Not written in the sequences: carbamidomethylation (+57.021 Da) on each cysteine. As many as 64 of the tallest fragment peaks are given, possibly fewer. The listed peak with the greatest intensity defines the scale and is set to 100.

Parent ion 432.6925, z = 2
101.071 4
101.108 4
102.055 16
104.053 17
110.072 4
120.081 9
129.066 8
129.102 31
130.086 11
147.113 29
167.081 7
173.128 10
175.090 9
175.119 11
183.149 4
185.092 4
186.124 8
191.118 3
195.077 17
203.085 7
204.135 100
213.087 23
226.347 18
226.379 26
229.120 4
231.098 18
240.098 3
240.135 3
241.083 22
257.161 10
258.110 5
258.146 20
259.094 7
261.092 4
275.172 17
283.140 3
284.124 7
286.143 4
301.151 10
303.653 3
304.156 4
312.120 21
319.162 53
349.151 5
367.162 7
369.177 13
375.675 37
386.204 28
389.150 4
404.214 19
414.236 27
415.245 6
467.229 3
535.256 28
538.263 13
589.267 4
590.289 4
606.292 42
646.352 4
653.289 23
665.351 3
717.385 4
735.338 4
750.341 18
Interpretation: EEAMEQK (prob. 99%)
Formula: C34H57N9O15S
Theoretical neutral mass: 863.3695 Da
Precursor error: +1.1 ppm
Share of listed intensity explained: 40%
Bonds covered: 6 of 6
Specificity: one end was not made by the enzyme
Annotation:
101.071,Q immonium
101.108,K immonium
102.055,a1+
104.053,M immonium
129.102,y1-H2O+
130.086,y1-NH3+
147.113,y1+
231.098,a2+
241.083,b2-H2O+
257.161,y2-H2O+
258.146,y2-NH3+
259.094,b2+
275.172,y2+
303.653,y5++
312.120,b3-H2O+
386.204,y3-H2O+
389.150,int(MEQ)
404.214,y3+
535.256,y4+
589.267,y5-NH3+
606.292,y5+
735.338,y6+

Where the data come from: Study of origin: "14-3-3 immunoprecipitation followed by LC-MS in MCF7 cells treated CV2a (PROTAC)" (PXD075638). The origin of the sample is Homo sapiens. Experimental condition: strain: MCF7; material: cells; extract: pan-14-3-3 immunoprecipitation. Digestion: trypsin. Spectra from Orbitrap Exploris 480, fragmentation method HCD.